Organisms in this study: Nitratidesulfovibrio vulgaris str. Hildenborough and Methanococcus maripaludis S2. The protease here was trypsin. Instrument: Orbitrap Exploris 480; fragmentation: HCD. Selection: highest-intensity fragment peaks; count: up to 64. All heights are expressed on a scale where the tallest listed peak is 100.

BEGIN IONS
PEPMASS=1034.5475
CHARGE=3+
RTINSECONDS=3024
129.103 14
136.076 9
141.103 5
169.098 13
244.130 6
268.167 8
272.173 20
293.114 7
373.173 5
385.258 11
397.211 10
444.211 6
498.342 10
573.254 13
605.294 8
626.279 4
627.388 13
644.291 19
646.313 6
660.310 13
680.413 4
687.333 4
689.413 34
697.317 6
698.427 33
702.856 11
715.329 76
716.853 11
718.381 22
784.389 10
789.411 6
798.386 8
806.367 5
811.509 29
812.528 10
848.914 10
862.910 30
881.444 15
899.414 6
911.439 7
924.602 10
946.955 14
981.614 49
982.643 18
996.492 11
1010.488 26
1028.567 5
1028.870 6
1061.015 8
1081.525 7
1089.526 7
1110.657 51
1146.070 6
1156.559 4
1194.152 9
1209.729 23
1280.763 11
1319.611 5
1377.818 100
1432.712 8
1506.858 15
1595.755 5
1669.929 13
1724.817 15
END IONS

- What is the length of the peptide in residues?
  28 residues in total.

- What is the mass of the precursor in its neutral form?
  That works out to 3100.621 Da: (m/z − 1.00728) × 3.

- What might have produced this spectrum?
  KDEAEAAPSKEYIYEPAVEGLLAELLPR
P(correct): 0.99

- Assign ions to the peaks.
  136.076 (Y immonium); 141.103 (internal AP-CO); 169.098 (internal AP); 244.130 (b2); 268.167 (internal PAV); 272.173 (y2); 293.114 (internal EY); 373.173 (b3); 385.258 (y3); 397.211 (internal EPAV); 444.211 (b4); 498.342 (y4); 573.254 (b5); 605.294 (internal PSKEY); 626.279 (b6-H2O); 627.388 (y5); 644.291 (b6); 660.310 (b12²⁺); 680.413 (y6-H2O); 687.333 (a7); 689.413 (y13²⁺); 697.317 (b7-H2O); 698.427 (y6); 715.329 (b7); 716.853 (b13²⁺); 718.381 (internal PSKEYI); 798.386 (b14²⁺); 811.509 (y7); 862.910 (b15²⁺); 899.414 (b9); 911.439 (b16²⁺); 924.602 (y8); 946.955 (b17²⁺); 981.614 (y9); 996.492 (b18²⁺); 1010.488 (b10-NH3); 1028.870 (precursor-NH3³⁺); 1061.015 (b19²⁺); 1089.526 (b20²⁺); 1110.657 (y10); 1146.070 (b21²⁺); 1156.559 (b11); 1194.152 (y21²⁺); 1209.729 (y11); 1280.763 (y12); 1319.611 (b12); 1377.818 (y13); 1432.712 (b13); 1506.858 (y14); 1595.755 (b14); 1669.929 (y15); 1724.817 (b15)